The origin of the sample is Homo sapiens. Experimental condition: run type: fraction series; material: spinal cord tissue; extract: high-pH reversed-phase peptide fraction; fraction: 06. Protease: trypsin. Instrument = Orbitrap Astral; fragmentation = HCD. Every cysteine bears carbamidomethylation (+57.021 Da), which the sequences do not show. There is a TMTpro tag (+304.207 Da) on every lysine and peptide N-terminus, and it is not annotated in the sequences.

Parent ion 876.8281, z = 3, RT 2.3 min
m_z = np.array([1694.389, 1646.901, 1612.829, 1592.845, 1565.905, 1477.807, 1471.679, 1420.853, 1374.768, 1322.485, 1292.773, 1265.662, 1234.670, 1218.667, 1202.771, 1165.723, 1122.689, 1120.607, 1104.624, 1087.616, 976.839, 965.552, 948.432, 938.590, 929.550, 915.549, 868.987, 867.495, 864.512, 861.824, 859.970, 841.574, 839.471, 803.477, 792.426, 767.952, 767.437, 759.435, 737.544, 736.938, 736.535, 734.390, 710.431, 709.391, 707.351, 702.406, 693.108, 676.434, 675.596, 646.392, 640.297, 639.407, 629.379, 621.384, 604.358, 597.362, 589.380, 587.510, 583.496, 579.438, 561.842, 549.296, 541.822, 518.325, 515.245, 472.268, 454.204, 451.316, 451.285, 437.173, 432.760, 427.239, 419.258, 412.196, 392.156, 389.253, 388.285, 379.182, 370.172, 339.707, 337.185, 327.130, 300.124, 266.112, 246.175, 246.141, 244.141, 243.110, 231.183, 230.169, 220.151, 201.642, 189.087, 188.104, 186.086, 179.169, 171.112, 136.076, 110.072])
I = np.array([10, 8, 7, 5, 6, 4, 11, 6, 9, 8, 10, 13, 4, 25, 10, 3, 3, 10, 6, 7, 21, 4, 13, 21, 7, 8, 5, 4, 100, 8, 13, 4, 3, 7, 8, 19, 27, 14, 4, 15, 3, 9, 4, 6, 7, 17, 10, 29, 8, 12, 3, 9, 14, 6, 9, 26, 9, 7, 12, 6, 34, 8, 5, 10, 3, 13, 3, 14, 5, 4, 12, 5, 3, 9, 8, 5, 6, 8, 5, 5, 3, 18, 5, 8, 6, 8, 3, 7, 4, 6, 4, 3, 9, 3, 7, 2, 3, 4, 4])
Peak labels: 451.316 -> y1 +K, 639.407 -> y3 +ST, 710.431 -> y4 +A, 864.512 -> y6 +PG, 432.760 -> y6++, 965.552 -> y7 +T, 1265.662 -> y10 +GNE, 938.590 -> b3 +KSN, 518.325 -> b4++ +P, 1122.689 -> b5 +S, 561.842 -> b5++, 597.362 -> b6++ +A, 1292.773 -> b7 +V, 1420.853 -> b9 +AG, 767.952 -> b10++ +N, 621.384 -> y3-H2O, 709.391 -> y12-H2O++, 702.406 -> b9-NH3++, 759.435 -> b10-NH3++, 1646.901 -> b11-NH3, 243.110 -> int AGN, 370.172 -> int NPSA
Proposed peptide: KSNPSAVAGNETPGASTK
ID confidence: secure, 99%
Formula: C94[13C]21H193N25[15N]6O37
Precursor error: -2.9 ppm
Share of listed intensity explained: 37%
Taxon: Homo sapiens
Observed mass: 2627.462 Da
Stretches of unproven order: K1-N3, P13-G14, S16-T17